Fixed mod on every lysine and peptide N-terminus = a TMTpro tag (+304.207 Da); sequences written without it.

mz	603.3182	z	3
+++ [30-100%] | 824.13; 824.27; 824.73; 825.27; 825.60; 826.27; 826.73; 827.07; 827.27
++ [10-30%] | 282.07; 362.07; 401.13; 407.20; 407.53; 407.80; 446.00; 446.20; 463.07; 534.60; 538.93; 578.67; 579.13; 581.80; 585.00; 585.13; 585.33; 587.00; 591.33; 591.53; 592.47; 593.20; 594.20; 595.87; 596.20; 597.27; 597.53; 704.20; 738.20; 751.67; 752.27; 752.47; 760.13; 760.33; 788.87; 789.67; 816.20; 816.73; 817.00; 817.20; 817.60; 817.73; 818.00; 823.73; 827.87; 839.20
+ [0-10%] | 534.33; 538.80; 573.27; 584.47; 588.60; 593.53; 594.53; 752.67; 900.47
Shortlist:
1) SAPSGPVR(+14.02)SSSGMGGR 30%
Precursor neutral mass: 1806.933 Da
What each peak is: 788.87: b14++, 738.20: y8+, 597.53: prec-H2O+++, 760.33: b13++, 900.47: b7+

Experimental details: The material is from Homo sapiens. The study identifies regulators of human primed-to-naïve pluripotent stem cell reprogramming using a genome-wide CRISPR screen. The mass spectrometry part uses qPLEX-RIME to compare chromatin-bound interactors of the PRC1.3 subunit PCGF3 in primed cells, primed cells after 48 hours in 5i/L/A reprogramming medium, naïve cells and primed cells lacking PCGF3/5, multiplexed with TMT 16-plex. The sample: material: pluripotent stem cell chromatin; extract: anti-PCGF3+5 chromatin immunoprecipitation (RIME). Protease used: trypsin. MS/MS on Orbitrap Fusion Lumos, fragmentation by CID. The fragment scans are low resolution (about ±0.5 m/z).